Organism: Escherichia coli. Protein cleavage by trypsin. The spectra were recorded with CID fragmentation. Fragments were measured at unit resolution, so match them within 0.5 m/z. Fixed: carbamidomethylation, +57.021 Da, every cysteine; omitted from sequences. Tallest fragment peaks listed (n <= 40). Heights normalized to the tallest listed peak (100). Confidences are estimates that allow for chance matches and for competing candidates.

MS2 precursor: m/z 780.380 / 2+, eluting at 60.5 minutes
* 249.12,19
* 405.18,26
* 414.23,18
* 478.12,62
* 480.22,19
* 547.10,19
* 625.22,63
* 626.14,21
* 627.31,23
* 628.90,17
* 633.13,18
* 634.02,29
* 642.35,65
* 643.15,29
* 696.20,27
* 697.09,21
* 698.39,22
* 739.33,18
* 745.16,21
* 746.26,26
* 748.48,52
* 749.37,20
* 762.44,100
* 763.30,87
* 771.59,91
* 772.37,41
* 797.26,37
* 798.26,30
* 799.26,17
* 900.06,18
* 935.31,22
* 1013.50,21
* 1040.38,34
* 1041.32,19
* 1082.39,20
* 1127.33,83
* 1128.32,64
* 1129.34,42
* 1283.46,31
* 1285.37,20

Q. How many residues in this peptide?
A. It has 14 residues.

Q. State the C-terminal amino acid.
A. Arginine, written R.

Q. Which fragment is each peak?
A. 249.12 = a(2)+, 405.18 = a(4)+, 478.12 = y(4)+, 625.22 = y(5)+, 626.14 = y(5)+ isotope, 633.13 = y(12)-H2O++, 642.35 = y(12)++, 696.20 = y(6)+, 745.16 = b(7)-H2O+, 746.26 = b(7)-NH3+, 771.59 = parent-H2O++, 797.26 = y(7)+, 935.31 = b(9)+, 1040.38 = y(9)+, 1041.32 = y(9)+ isotope, 1082.39 = b(10)+, 1127.33 = y(10)+, 1128.32 = y(10)+ isotope, 1283.46 = y(12)+

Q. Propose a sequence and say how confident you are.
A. {"YIGVSNETAFGVM(+15.99)R": "very strong"}

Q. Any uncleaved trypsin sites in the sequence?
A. No, none.

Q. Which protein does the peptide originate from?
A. Protein tas (tas, P0A9T4), residues 175 to 188.